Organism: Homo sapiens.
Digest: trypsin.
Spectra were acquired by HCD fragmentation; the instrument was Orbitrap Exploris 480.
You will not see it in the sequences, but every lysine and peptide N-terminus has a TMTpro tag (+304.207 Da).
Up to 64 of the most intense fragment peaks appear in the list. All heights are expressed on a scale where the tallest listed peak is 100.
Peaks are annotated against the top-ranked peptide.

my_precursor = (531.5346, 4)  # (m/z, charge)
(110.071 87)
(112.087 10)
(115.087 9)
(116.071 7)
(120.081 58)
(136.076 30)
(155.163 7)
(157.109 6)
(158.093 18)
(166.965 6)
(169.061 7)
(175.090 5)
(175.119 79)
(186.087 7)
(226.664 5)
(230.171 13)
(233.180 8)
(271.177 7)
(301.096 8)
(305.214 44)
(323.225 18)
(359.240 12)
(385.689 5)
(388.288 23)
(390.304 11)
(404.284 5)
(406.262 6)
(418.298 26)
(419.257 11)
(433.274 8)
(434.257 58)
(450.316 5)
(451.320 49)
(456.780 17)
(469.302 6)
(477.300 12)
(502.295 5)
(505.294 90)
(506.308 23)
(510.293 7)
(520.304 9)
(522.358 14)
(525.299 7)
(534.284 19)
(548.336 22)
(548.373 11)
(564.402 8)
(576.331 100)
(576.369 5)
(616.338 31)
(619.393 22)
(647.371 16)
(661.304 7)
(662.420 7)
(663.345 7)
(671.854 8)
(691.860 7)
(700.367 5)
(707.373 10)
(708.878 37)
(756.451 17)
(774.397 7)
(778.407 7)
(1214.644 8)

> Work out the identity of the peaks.
imm H 110.071, imm R-NH3 112.087, imm F 120.081, y1-H2O 157.109, y1-NH3 158.093, y1 175.119, int. GQ 186.087, y2-NH3 271.177, cleaved tag 305.214, y3 359.240, a1 406.262, b1 434.257, y7++ 456.780, a2 477.300, b2 505.294, y4 506.308, a3 548.336, b3 576.331, y10++ 616.338, y5 619.393, y11-NH3++ 671.854, y12-NH3++ 700.367, b4 707.373, y12++ 708.878, y6 756.451, y13++ 774.397, y10-NH3 1214.644

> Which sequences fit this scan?
- EAAMGQGFDRHLFALR [confident]

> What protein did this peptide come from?
Carnitine O-palmitoyltransferase 2, mitochondrial (CPT2, P23786), residues 545 to 560.

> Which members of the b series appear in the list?
b1, b2, b3 and b4.

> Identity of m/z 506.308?
At m/z 506.308 the ion is y4, which denotes the last 4 residues (FALR), charge 1+.

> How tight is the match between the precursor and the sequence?
From the calculated m/z, 531.5339, an error of +1.2 ppm follows.